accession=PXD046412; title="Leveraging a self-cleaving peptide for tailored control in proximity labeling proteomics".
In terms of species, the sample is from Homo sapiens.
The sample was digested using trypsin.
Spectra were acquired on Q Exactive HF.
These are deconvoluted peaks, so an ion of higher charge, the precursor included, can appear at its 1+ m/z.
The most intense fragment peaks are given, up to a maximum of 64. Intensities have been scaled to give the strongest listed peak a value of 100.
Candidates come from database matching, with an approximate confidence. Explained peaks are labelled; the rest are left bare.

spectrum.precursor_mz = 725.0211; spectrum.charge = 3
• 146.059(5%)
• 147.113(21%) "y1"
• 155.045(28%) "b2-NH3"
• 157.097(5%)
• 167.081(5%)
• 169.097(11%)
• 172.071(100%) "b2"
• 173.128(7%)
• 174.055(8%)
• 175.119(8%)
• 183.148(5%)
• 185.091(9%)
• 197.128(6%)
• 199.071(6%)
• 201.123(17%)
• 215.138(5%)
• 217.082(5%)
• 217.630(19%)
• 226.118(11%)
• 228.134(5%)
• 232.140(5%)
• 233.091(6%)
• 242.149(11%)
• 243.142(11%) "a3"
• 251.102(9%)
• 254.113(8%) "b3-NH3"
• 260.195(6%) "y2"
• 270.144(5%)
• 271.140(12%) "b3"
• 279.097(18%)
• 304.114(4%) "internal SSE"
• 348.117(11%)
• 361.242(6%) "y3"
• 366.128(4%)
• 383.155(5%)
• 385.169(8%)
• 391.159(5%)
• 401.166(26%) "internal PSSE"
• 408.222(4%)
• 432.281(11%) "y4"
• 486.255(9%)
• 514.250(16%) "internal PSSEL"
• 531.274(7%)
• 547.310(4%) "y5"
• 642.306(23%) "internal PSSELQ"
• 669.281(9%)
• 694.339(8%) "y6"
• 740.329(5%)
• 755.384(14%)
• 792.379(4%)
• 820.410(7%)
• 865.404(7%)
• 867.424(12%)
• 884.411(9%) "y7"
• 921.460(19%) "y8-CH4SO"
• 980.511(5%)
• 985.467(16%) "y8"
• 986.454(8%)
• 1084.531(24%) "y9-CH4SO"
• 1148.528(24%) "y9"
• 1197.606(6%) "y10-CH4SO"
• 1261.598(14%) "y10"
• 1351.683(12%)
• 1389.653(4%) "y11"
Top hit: GNVPSSELQIYTW(kyn)M(ox)DATLK
Chance of being right: 90%
Next best: none
Calculated mass: 2172.0409 Da
Matched intensity: 55%
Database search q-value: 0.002